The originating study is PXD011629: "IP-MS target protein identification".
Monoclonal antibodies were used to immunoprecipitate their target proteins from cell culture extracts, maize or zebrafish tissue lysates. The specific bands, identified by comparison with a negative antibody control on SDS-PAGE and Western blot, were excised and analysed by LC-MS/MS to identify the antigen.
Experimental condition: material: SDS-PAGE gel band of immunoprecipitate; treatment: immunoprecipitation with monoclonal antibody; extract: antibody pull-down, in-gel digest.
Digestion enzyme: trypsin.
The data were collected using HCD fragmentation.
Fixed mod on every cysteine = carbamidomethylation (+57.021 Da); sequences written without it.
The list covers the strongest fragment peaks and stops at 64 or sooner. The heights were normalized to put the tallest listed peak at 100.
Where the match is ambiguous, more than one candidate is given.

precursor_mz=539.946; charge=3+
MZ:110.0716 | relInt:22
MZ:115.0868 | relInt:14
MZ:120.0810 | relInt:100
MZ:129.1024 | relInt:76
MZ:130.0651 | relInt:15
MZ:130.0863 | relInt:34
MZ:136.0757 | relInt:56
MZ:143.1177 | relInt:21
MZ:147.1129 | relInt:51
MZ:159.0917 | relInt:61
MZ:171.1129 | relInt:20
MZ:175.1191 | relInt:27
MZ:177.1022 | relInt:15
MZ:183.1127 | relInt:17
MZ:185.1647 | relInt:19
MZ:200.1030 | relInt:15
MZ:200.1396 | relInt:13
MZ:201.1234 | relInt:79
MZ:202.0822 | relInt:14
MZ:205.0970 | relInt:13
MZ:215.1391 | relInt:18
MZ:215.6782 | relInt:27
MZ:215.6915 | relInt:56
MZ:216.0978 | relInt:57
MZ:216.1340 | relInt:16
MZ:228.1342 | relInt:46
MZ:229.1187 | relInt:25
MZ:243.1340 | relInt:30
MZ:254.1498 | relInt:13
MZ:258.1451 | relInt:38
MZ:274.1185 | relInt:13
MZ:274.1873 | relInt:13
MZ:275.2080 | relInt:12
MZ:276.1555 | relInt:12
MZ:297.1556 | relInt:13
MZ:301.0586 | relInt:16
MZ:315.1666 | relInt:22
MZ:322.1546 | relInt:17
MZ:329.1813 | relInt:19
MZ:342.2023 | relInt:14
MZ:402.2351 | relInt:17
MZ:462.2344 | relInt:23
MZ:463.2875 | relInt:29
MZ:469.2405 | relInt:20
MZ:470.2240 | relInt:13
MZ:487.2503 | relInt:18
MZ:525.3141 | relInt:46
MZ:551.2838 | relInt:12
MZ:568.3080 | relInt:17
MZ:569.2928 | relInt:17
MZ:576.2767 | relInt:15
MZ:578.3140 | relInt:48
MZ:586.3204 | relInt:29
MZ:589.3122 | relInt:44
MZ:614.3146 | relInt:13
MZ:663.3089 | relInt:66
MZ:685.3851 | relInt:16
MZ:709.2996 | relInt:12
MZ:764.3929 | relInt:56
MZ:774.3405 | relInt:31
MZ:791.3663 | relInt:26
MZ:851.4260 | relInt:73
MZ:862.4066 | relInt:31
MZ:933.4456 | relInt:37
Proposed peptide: TNLSAVVAAQSNWEK
Match probability: 99%
Lower-ranked matches: nothing close
Modifications: none; Molecular formula: C70H112N20O24; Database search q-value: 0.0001; Source protein: Signal recognition particle subunit SRP72 (SRP72, O76094); Location: 149-163; Organism: Homo sapiens; Measured neutral mass: 1616.816 Da; Residues whose order the peaks leave open: T1-N2, S4-A5
Matched peaks: y1-H2O 129.1024 | y5 663.3089 | immonium W 159.0917 | b2 216.0978 | y1 147.1129 | y2-H2O 258.1451 | y8 933.4456 | y1-NH3 130.0863 | y7 862.4066 | y6-NH3 774.3405 | b6 586.3204 | y6 791.3663 | y3 462.2344 | internal NLS 315.1666 | b5-H2O 469.2405 | b3 329.1813 | b5 487.2503 | b6-H2O 568.3080 | b6-NH3 569.2928 | b7 685.3851 | y4 576.2767 | internal NLS-H2O 297.1556 | b5-NH3 470.2240 | y2 276.1555